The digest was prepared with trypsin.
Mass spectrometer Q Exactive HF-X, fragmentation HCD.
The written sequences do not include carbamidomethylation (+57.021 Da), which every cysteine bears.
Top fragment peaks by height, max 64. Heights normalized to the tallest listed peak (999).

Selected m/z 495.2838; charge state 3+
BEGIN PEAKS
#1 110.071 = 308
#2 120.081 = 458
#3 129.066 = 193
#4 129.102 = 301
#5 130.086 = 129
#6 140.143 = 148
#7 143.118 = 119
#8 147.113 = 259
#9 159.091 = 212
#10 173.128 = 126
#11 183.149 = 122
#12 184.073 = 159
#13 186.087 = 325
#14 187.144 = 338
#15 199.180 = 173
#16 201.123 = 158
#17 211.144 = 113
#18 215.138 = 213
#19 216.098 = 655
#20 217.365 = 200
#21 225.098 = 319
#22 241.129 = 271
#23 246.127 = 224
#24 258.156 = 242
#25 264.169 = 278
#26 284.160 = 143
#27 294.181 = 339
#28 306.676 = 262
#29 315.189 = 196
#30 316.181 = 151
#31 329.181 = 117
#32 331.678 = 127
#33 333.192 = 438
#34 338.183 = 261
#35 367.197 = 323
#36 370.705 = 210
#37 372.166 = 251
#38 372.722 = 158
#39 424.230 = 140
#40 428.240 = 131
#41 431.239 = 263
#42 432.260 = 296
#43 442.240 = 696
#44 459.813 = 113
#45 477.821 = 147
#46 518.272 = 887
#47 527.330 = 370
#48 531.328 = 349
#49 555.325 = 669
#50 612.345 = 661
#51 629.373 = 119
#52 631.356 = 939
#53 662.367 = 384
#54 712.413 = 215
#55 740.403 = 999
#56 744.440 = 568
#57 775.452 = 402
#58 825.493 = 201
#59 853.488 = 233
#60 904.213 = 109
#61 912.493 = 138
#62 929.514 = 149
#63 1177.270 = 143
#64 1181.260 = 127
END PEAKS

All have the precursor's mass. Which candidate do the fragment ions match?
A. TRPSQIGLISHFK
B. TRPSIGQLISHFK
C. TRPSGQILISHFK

B = TRPSIGQLISHFK. Matches (b and y ions) = 13 for A, 17 for B and 13 for C.

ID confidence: very high
Peak identities:
m/z 110.071: immonium H
m/z 120.081: immonium F
m/z 129.102: y1-H2O
m/z 130.086: y1-NH3
m/z 147.113: y1
m/z 173.128: internal SI-CO
m/z 186.087: internal GQ
m/z 201.123: internal SI
m/z 225.098: internal SH
m/z 241.129: b2-NH3
m/z 258.156: b2
m/z 294.181: y2
m/z 306.676: b6++
m/z 316.181: y5++
m/z 338.183: b3-NH3
m/z 370.705: b7++
m/z 372.166: internal SHF
m/z 372.722: y6++
m/z 424.230: b4-H2O
m/z 428.240: y7-NH3++
m/z 431.239: y3
m/z 442.240: b4
m/z 518.272: y4
m/z 527.330: a5
m/z 555.325: b5
m/z 612.345: b6
m/z 631.356: y5
m/z 712.413: a7
m/z 740.403: b7
m/z 744.440: y6
m/z 825.493: a8
m/z 853.488: b8
m/z 912.493: y8-NH3
m/z 929.514: y8
Probably mixed in: TNLMVVWK, charge 2, m/z 495.78; its peaks: b2 216.098, b3 329.181, y2 333.192, y3 432.260, y4 531.328, y5 662.367, y6 775.452